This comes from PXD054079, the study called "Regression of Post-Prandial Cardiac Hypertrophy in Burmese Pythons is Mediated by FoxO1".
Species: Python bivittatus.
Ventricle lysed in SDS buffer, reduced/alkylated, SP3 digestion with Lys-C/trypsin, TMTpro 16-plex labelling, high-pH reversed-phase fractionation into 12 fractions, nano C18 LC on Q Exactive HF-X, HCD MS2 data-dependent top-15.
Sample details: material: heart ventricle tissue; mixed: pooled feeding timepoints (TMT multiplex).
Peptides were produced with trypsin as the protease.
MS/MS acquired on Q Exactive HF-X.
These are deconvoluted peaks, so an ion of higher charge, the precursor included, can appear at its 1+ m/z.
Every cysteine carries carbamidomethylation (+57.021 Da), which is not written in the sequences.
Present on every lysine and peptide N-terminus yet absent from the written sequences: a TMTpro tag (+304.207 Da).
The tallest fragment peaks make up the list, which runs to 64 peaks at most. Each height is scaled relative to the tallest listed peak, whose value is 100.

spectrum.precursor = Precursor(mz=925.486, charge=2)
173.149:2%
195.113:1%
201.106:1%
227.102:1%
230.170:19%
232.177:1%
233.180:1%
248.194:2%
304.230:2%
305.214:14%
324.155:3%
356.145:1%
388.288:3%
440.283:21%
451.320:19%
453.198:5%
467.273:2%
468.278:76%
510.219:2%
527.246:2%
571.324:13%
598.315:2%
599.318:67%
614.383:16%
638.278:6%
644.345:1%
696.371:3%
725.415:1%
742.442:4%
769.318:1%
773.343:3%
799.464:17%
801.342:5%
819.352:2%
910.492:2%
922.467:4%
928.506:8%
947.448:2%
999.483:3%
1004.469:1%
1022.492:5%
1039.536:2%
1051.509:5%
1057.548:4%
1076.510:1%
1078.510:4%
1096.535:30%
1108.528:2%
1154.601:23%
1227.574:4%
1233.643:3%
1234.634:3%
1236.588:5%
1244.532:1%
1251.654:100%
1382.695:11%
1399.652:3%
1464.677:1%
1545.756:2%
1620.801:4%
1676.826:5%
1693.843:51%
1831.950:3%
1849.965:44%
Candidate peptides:
#1 YMPPEEGQYK, 99%
Formula: C72[13C]14H130N14[15N]4O24S | Explained intensity: 74% | Backbone bonds with an ion: 9 of 9 | Protein: Filamin-C (FLNC, A0A9F5IMK9) | Residues: 1031-1040 | Species: Python bivittatus | Order taken from the database: none
Ions assigned:
m/z 195.113: internal-PP
m/z 227.102: internal-PE
m/z 305.214: tag ion
m/z 324.155: internal-PPE
m/z 356.145: internal-PEE
m/z 440.283: a1
m/z 451.320: y1
m/z 453.198: internal-PPEE
m/z 468.278: b1
m/z 510.219: internal-PPEEG
m/z 571.324: a2
m/z 599.318: b2
m/z 614.383: y2
m/z 638.278: internal-PPEEGQ
m/z 696.371: b3
m/z 725.415: y3-17
m/z 742.442: y3
m/z 799.464: y4
m/z 910.492: y5-18
m/z 922.467: b5
m/z 928.506: y5
m/z 1039.536: y6-18
m/z 1051.509: b6
m/z 1057.548: y6
m/z 1108.528: b7
m/z 1154.601: y7
m/z 1233.643: y8-18
m/z 1234.634: y8-17
m/z 1236.588: b8
m/z 1251.654: y8
m/z 1382.695: y9
m/z 1399.652: b9
m/z 1849.965: precursor